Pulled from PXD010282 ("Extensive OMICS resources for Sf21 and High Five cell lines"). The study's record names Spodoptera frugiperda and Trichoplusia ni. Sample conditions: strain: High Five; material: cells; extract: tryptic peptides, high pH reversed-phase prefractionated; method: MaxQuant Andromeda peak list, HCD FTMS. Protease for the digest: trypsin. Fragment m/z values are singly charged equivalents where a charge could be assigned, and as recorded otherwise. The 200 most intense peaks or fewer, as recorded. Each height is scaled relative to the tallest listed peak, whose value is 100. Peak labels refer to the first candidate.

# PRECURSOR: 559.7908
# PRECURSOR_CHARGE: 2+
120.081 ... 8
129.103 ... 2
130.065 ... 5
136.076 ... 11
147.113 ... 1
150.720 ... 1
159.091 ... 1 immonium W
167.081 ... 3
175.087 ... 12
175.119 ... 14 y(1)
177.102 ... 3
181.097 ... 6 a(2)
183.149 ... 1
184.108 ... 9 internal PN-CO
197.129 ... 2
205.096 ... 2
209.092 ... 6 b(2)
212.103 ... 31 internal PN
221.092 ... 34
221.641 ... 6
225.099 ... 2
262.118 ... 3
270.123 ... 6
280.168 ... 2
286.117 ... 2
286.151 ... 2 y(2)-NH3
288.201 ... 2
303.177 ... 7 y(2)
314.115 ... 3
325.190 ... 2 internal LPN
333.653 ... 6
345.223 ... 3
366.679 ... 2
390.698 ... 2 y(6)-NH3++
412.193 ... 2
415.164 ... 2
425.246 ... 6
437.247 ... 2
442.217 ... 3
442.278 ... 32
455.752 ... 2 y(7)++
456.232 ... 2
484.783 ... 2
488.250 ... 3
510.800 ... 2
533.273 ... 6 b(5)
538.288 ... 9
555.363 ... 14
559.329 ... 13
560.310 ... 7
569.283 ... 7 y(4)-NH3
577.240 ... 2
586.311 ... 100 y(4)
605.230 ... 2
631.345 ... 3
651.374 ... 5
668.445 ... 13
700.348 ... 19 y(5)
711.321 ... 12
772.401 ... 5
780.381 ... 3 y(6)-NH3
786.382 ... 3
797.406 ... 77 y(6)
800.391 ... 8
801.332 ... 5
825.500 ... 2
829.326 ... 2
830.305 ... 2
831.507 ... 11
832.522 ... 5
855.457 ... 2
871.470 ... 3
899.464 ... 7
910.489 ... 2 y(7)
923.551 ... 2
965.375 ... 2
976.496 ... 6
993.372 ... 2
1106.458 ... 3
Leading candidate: (-17.03)-QPLPNPWQR
Probability: 99%
Modified residues: cyclisation to pyroglutamate on the N-terminus
Elemental formula: C52H75N15O13
Calculated monoisotopic mass: 1117.5669 Da
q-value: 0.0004
Neutral mass: 1117.567 Da